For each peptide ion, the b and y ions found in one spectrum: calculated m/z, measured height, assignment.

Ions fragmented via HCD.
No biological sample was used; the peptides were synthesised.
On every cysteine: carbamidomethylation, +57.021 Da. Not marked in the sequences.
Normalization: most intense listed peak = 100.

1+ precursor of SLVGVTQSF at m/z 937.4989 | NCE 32
166.086 [16] y1
201.123 [56] b2
253.118 [11] y2
300.192 [25] b3
357.213 [100] b4
381.177 [13] y3
456.282 [29] b5
482.225 [17] y4
557.329 [14] b6
581.293 [2] y5
638.314 [4] y6
685.388 [4] b7
737.383 [5] y7
772.420 [5] b8

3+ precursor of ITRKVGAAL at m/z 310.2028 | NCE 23
132.102 [75] y1
203.139 [8] y2
215.139 [10] b2
299.705 [3] b5^2+
363.735 [31] b7^2+
371.240 [3] b3
399.253 [100] b8^2+
408.259 [52] y8^2+
499.335 [5] b4
598.404 [9] b5
655.425 [7] b6
726.462 [11] b7

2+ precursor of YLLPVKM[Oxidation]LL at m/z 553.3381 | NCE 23
132.102 [28] y1
245.186 [60] y2
277.155 [17] b2
431.249 [15] b7^2+
487.791 [17] b8^2+
716.438 [21] y6
861.490 [100] b7
974.574 [42] b8

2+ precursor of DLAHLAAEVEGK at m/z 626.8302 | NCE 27
147.113 [9] y1
204.134 [53] y2
229.118 [24] b2
300.155 [6] b3
333.177 [18] y3
411.211 [1] b8^2+
432.245 [15] y4
437.214 [50] b4
460.745 [1] b9^2+
477.256 [100] y9^2+
512.775 [56] y10^2+
525.267 [1] b10^2+
550.298 [38] b5
561.288 [7] y5
569.317 [21] y11^2+
621.336 [22] b6
632.325 [22] y6
692.373 [11] b7
703.362 [64] y7
816.446 [50] y8
821.415 [19] b8
920.484 [12] b9
953.505 [17] y9
1024.542 [8] y10
1049.526 [16] b10
1106.548 [4] b11

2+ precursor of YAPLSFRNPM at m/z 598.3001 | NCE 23
235.108 [6] b2
247.111 [4] y2
332.160 [1] b3
361.154 [1] y3
376.181 [1] y6^2+
432.723 [1] y7^2+
445.245 [1] b4
475.248 [1] b8^2+
481.250 [100] y8^2+
516.768 [3] y9^2+
517.255 [2] y4
523.775 [1] b9^2+
532.277 [1] b5
664.324 [4] y5
679.345 [1] b6
751.356 [15] y6
835.446 [1] b7
864.440 [4] y7
949.489 [2] b8
961.492 [13] y8
1032.530 [1] y9

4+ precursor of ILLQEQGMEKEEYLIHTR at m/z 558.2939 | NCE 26
175.119 [7] y1
207.116 [2] y3^2+
227.175 [38] b2
263.658 [3] y4^2+
276.167 [2] y2
320.200 [2] y5^2+
340.259 [2] b3
401.732 [3] y6^2+
413.226 [8] y3
466.253 [2] y7^2+
468.318 [2] b4
502.585 [2] y12^3+
526.310 [7] y4
530.775 [2] y8^2+
545.272 [2] y13^3+
588.286 [9] y14^3+
630.972 [15] y15^3+
639.394 [5] y5
659.344 [2] y10^2+
668.667 [100] y16^3+
706.361 [27] y17^3+
714.856 [2] b12^2+
753.375 [12] y12^2+
796.387 [2] b13^2+
802.457 [4] y6
817.404 [7] y13^2+
881.925 [24] y14^2+
931.500 [2] y7
945.954 [5] y15^2+
1060.542 [2] y8

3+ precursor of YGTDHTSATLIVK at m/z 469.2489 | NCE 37
147.113 [100] y1
221.092 [17] b2
246.181 [82] y2
359.265 [21] y3
472.349 [9] y4
485.290 [8] y9^2+
573.397 [18] y5
574.226 [8] b5
621.838 [8] y12^2+
644.434 [8] y6
731.466 [25] y7
762.305 [7] b7
832.514 [24] y8
934.390 [6] b9

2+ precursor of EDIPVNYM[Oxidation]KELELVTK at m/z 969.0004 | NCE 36
147.113 [32] y1
245.077 [100] b2
248.160 [89] y2
347.229 [24] y3
358.161 [9] b3
455.214 [4] b4
460.313 [15] y4
589.356 [8] y5
692.363 [8] y11^2+
702.440 [14] y6
790.424 [27] y13^2+
831.482 [20] y7
959.577 [18] y8
1269.676 [6] y10